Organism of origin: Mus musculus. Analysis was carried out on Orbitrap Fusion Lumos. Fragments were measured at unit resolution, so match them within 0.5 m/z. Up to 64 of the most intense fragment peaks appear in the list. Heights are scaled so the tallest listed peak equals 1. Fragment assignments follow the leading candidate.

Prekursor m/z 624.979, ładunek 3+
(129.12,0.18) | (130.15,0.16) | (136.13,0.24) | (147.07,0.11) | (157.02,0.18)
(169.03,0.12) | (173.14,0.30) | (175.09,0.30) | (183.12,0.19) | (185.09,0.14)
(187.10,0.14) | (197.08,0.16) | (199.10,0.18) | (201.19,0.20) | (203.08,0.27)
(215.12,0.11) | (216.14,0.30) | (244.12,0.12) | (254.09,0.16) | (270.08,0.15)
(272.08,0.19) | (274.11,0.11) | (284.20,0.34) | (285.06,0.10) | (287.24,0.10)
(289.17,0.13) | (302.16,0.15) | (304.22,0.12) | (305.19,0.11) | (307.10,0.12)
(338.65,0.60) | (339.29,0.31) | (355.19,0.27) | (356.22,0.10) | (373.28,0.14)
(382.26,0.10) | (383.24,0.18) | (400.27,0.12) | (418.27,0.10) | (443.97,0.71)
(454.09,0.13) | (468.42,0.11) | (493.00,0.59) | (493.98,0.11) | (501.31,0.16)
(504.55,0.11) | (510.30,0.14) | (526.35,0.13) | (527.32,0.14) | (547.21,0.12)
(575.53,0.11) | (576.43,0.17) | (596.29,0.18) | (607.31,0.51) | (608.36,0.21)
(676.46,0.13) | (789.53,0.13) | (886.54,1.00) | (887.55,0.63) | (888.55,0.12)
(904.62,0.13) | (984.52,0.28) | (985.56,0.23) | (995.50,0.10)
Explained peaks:
175.09 → y1
185.09 → b2-H2O
187.10 → y3++
203.08 → b2
272.08 → b3-H2O
274.11 → y2
304.22 → y5++
338.65 → y6-H3PO4++
373.28 → y3
418.27 → b4
443.97 → y8-H3PO4++
493.00 → y8++
510.30 → y4
607.31 → y5
608.36 → y5 M+1
676.46 → y6-H3PO4
789.53 → y7-H3PO4
886.54 → y8-H3PO4
984.52 → y8
Sequence: SDSQASLTVPLS(+79.97)PHVVR, firm
Modified residues: phosphorylation on S12
Matched intensity: 43%
Protein match: Guanine nucleotide exchange protein SMCR8 (Smcr8, Q3UMB5)
Location: 486-502
Organism: Mus musculus